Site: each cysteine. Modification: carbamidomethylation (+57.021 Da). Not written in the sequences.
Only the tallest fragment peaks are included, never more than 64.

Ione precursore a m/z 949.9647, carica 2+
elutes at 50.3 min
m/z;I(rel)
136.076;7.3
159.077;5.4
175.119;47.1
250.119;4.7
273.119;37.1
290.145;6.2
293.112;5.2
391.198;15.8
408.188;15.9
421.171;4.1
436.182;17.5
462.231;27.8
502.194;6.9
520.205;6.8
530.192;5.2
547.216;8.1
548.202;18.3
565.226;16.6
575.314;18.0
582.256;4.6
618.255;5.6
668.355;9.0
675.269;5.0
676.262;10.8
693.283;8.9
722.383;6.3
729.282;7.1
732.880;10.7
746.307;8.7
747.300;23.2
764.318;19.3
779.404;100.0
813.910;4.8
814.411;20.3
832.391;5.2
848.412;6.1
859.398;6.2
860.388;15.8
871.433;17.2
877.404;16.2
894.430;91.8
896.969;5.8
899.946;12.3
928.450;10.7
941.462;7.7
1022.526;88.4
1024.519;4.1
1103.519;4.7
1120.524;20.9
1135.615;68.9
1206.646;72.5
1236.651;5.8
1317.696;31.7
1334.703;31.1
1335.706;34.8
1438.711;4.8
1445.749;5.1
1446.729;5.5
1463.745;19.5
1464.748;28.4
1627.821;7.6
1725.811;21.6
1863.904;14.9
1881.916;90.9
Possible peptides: {"TGNYEQALKDGFLATDR": 0.99}
Modified residues: none | Molecular formula: C82H127N23O29 | Explained intensity: 73% | Backbone bonds with an ion: 15 of 16 | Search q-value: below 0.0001 | Order not shown by the fragments: T1-G2
Fragment annotation:
- 136.08: imm Y
- 159.08: b2
- 175.12: y1
- 273.12: b3
- 290.15: y2
- 293.11: YE internal
- 391.20: y3
- 408.19: a4
- 421.17: YEQ internal
- 436.18: b4
- 462.23: y4
- 547.22: b5-H2O
- 548.20: b5-NH3
- 565.23: b5
- 575.31: y5
- 675.27: b6-H2O
- 676.26: b6-NH3
- 693.28: b6
- 722.38: y6
- 746.31: b7-H2O
- 747.30: b7-NH3
- 764.32: b7
- 779.40: y7
- 813.91: y14++
- 859.40: b8-H2O
- 877.40: b8
- 894.43: y8
- 1022.53: y9
- 1120.52: b10
- 1135.62: y10
- 1206.65: y11
- 1334.70: y12
- 1335.71: y12 M+1
- 1445.75: y13-H2O
- 1446.73: y13-NH3
- 1463.75: y13
- 1464.75: y13 M+1

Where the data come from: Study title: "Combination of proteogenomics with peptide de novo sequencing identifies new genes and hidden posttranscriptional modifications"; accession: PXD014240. Organism: Sordaria macrospora. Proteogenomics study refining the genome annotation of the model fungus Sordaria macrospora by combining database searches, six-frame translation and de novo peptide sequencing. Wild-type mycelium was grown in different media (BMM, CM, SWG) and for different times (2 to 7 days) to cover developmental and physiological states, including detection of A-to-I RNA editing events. Sample conditions: strain: R19027 (wild type); genotype: wild type; genome: PRJNA391581; material: mycelium; time: 7 days; medium: BMM liquid medium; method: trypsin digestion, pH 8. The protein sample was treated with trypsin for digestion.